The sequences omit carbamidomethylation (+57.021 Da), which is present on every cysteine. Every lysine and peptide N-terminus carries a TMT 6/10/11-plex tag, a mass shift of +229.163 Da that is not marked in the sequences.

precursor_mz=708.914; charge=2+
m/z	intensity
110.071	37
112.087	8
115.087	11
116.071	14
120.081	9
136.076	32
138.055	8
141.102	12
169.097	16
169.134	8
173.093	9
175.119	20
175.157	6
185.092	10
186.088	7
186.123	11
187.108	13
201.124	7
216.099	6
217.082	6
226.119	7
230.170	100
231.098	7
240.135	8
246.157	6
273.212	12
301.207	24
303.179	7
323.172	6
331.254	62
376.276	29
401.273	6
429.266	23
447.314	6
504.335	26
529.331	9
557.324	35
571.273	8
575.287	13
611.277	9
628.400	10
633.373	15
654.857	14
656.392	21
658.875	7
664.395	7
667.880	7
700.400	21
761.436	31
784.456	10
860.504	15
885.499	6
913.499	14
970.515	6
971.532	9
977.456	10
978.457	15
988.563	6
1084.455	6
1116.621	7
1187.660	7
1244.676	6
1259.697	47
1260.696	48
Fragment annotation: 376.276 y1 | 447.314 y2 | 504.335 y3 | 633.373 y4 | 761.436 y5 | 860.504 y6 | 988.563 y7 | 1116.621 y8 | 301.207 b1 | 429.266 b2 | 557.324 b3 | 656.392 b4 | 784.456 b5 | 913.499 b6 | 970.515 b7 | 971.532 y7-NH3 | 273.212 a1 | 401.273 a2 | 529.331 a3 | 628.400 a4 | 885.499 a6 | 700.400 precursor-NH3^2 | 230.170 cleaved tag
Candidates, best first:
1. AQQVQEGAK 0.99
Mods: only the fixed ones
Formula: C55[13C]8H107N15[15N]2O19
Calculated monoisotopic mass: 1415.8138 Da
Explained intensity: 44%
Bond coverage: 8 of 8
Neutral mass: 1415.813 Da
Order not fixed by the main ion series: none

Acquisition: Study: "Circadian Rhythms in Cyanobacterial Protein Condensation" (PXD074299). The analysed material came from Synechococcus elongatus PCC 7942 = FACHB-805. Pellet and supernatant proteins chloroform-methanol extracted, trypsin digested, TMT labelled and fractionated; nano C18 Reprosil column, 180 min ACN gradient, Orbitrap Fusion Lumos DDA top20 HCD. Recorded for this sample: strain: PCC 7942; time: dawn; extract: insoluble pellet fraction. Digest: trypsin. Which instrument and fragmentation? Orbitrap Fusion Lumos and HCD.